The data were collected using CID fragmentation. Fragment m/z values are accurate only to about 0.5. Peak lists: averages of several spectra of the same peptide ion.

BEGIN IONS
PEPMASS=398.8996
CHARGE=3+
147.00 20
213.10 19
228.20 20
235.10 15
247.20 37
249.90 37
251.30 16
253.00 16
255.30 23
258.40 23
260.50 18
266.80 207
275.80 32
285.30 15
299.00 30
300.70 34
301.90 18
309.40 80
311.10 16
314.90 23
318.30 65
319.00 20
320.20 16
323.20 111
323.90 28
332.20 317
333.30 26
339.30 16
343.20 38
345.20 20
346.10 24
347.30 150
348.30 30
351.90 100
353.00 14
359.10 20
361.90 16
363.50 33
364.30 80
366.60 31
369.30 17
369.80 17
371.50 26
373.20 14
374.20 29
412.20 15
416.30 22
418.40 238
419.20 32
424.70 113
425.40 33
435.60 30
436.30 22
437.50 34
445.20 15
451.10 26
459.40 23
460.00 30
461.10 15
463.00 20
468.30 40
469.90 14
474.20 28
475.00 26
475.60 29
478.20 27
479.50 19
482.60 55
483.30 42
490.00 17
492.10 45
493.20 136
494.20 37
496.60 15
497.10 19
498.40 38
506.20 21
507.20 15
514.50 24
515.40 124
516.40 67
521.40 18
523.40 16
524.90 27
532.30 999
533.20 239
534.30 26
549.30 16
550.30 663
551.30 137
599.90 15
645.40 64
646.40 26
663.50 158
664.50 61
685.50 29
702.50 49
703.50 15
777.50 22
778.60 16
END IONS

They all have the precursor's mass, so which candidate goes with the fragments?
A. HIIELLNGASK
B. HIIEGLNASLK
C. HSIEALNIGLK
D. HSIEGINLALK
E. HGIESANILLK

Answer: B (HIIEGLNASLK). Matched b and y ions per candidate: 10 for A, 23 for B, 5 for C, 6 for D and 8 for E.

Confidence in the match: 99%
Explained peaks: {"y5++ or b5-H2O++": 266.80, "y6++ or b6-H2O++": 323.20, "b6++": 332.20, "y3+": 347.30, "y7++": 351.90, "b3+": 364.30, "y4+": 418.40, "y4+ isotope": 419.20, "b8++": 424.70, "b4+": 493.20, "b4+ isotope": 494.20, "y5-NH3+": 515.40, "y5+": 532.30, "y5+ isotope": 533.20, "b5+": 550.30, "b5+ isotope": 551.30, "b6+": 663.50, "b6+ isotope": 664.50, "y7+": 702.50, "y7+ isotope": 703.50, "b7+": 777.50}